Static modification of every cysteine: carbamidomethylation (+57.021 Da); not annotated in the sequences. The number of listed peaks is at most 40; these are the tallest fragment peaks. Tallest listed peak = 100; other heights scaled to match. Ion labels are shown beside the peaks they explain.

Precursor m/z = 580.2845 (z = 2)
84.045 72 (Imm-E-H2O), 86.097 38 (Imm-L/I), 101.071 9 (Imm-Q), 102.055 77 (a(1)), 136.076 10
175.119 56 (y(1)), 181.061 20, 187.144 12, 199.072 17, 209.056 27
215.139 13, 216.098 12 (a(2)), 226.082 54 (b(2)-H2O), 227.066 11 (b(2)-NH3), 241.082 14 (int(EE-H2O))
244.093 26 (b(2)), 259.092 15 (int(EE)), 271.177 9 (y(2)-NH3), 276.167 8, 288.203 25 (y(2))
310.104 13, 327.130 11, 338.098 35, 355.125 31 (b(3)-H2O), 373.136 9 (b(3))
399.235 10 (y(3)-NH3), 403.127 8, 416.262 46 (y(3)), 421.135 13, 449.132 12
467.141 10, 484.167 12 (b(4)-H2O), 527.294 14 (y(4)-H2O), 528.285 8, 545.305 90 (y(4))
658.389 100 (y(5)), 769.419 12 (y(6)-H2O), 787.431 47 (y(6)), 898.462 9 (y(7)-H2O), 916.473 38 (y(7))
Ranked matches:
  ENEELEQIR (very strong)
PTMs: none; Chemical formula: C47H78N14O20; Calculated mass: 1158.5517 Da; Share of listed intensity explained: 79%; Bond coverage: 7 of 8; Order taken from the database: E1-N2

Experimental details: The protease used was trypsin. Tandem mass spectra were obtained by HCD.